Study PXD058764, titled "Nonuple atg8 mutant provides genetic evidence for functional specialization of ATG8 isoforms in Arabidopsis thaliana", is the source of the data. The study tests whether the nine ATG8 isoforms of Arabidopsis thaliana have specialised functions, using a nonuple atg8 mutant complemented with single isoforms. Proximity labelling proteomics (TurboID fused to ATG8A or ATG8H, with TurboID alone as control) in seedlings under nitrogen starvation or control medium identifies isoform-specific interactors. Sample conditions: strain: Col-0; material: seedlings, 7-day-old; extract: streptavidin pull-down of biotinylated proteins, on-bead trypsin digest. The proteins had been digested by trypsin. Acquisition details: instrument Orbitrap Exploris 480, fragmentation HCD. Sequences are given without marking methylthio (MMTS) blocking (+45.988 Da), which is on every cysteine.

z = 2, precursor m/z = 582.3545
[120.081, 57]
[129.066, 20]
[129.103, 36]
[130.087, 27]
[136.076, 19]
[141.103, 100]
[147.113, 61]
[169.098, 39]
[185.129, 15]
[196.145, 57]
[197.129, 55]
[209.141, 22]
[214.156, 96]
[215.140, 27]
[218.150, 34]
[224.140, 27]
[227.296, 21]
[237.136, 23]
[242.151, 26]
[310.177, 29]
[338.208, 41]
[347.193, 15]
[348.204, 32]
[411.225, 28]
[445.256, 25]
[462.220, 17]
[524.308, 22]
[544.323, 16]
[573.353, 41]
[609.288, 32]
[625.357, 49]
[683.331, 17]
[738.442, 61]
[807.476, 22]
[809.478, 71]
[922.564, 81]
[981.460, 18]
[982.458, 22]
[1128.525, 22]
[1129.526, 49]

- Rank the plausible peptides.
  1. QILALTLTYK - 0.99

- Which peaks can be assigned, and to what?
  129.103 -> y1-18; 130.087 -> y1-17; 136.076 -> imm(Y); 147.113 -> y1; 185.129 -> internal-LA; 197.129 -> internal-LT-18; 214.156 -> a2; 215.140 -> internal-LT; 224.140 -> b2-18; 242.151 -> b2; 310.177 -> y2; 338.208 -> b3-17; 411.225 -> y3; 524.308 -> y4; 573.353 -> precursor-18(2+); 625.357 -> y5; 738.442 -> y6; 809.478 -> y7; 922.564 -> y8

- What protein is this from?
  Tripeptidyl-peptidase 2 (TPP2, F4JVN6), residues 939 to 948; the same sequence is also encoded elsewhere (other genes: 3).

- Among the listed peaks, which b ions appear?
  b2.